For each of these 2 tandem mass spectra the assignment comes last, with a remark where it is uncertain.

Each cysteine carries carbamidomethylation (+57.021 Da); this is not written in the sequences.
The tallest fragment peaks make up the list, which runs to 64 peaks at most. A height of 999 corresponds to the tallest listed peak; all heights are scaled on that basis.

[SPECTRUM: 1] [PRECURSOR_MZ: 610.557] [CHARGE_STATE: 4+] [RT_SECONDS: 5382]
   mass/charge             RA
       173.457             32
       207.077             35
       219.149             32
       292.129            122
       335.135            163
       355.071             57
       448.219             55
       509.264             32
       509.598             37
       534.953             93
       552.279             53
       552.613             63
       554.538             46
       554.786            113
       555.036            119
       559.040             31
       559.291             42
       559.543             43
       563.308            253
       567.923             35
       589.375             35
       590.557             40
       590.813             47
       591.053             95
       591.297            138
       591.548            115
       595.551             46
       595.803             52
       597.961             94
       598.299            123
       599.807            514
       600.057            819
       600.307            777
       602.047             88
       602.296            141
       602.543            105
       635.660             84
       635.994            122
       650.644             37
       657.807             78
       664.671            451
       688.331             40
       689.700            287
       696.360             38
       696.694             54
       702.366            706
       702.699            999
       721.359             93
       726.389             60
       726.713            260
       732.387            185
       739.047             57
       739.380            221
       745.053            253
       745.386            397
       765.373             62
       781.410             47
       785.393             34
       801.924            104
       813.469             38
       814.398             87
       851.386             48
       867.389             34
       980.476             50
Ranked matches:
#1 (carb)-YQLSIHEREDSPQSHVLVMK	80%
Fragment annotation:
| m/z | ion |
|---|---|
| 589.375 | y5+ |
| 813.469 | y7+ |
| 563.308 | y10++ |
| 509.264 | y13+++ |
| 552.279 | y14+++ |
| 597.961 | y15+++ |
| 635.660 | y16+++ |
| 664.671 | y17+++ |
| 702.366 | y18+++ |
| 745.053 | y19+++ |
| 559.040 | y19++++ |
| 207.077 | b1+ |
| 335.135 | b2+ |
| 448.219 | b3+ |
| 785.393 | b6+ |
| 657.807 | b10++ |
| 650.644 | b16+++ |
| 688.331 | b17+++ |
| 721.359 | b18+++ |
| 509.598 | y13+++ 13C |
| 552.613 | y14+++ 13C |
| 559.291 | y19++++ 13C |
| 559.543 | y19++++ 13C2 |
| 598.299 | y15+++ 13C |
| 635.994 | y16+++ 13C |
| 702.699 | y18+++ 13C |
| 745.386 | y19+++ 13C |

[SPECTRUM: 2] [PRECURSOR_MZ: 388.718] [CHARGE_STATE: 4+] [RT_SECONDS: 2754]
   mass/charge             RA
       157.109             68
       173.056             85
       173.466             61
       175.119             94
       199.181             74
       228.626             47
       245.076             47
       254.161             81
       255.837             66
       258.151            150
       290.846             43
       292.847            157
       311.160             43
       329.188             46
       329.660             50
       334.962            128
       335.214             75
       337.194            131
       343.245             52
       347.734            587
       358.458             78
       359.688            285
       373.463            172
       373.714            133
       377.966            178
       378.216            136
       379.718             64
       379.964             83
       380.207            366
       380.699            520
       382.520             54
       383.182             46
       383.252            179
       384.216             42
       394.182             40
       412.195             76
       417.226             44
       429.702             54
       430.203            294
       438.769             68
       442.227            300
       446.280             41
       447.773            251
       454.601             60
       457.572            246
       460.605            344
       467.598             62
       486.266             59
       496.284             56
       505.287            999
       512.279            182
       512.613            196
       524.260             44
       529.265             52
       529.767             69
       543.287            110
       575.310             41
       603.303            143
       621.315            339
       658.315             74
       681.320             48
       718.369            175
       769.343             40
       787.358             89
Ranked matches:
#1 (carb)-ERTLDEAPKPPKK	75%
Fragment annotation:
| m/z | ion |
|---|---|
| 157.109 | y4+++ |
| 347.734 | y6++ |
| 383.252 | y7++ |
| 255.837 | y7+++ |
| 447.773 | y8++ |
| 505.287 | y9++ |
| 337.194 | y9+++ |
| 460.605 | y12+++ |
| 173.056 | b1+ |
| 430.203 | b3+ |
| 543.287 | b4+ |
| 658.315 | b5+ |
| 329.660 | b5++ |
| 787.358 | b6+ |
| 394.182 | b6++ |
| 429.702 | b7++ |
| 438.769 | y8-H2O++ |
| 496.284 | y9-H2O++ |
| 412.195 | b3-H2O+ |
| 769.343 | b6-H2O+ |
| 384.216 | parent-H2O++++ |
| 245.076 | DE internal |
| 486.266 | RTLD internal |

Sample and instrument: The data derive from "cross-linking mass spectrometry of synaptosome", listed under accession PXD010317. Species: Mus musculus. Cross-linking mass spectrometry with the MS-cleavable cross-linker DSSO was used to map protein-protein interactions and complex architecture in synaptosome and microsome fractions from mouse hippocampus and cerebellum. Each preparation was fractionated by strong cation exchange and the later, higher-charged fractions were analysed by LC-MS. Experimental condition: run type: fraction series; strain: C57BL/6; material: hippocampus; extract: synaptosome fraction; treatment: DSSO cross-linking; fraction: SCX fraction 19. The peptides come from proteins digested with trypsin. Mass spectrometer LTQ Orbitrap Elite, fragmentation CID.